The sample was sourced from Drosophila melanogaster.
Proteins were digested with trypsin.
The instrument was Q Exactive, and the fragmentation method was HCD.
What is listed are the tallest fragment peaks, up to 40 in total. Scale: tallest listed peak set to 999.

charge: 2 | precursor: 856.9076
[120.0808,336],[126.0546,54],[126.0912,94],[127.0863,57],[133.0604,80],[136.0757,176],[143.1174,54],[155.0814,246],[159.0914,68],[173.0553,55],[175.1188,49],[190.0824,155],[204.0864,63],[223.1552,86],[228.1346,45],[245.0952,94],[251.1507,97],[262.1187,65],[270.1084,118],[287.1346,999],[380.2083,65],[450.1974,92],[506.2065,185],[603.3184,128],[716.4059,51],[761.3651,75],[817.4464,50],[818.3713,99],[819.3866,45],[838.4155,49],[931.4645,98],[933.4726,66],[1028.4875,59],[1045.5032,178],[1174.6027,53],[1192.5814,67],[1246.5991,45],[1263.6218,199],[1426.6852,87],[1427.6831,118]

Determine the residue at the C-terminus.
It is asparagine (N).

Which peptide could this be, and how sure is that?
1. HIFTFDGLNFAYPGN (99%)

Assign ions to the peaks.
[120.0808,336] immonium F,[126.0546,54] unassigned,[126.0912,94] unassigned,[127.0863,57] internal PG-CO,[133.0604,80] y1+,[136.0757,176] immonium Y,[143.1174,54] unassigned,[155.0814,246] internal PG,[159.0914,68] unassigned,[173.0553,55] y2-NH3+,[175.1188,49] unassigned,[190.0824,155] y2+,[204.0864,63] unassigned,[223.1552,86] a2+,[228.1346,45] internal LN,[245.0952,94] unassigned,[251.1507,97] b2+,[262.1187,65] internal NF,[270.1084,118] y3-NH3+,[287.1346,999] y3+,[380.2083,65] b3-H2O+,[450.1974,92] y4+,[506.2065,185] unassigned,[603.3184,128] unassigned,[716.4059,51] unassigned,[761.3651,75] b6+,[817.4464,50] unassigned,[818.3713,99] b7+,[819.3866,45] unassigned,[838.4155,49] unassigned,[931.4645,98] b8+,[933.4726,66] unassigned,[1028.4875,59] b9-NH3+,[1045.5032,178] b9+,[1174.6027,53] unassigned,[1192.5814,67] b10+,[1246.5991,45] b11-NH3+,[1263.6218,199] b11+,[1426.6852,87] b12+,[1427.6831,118] b12+ isotope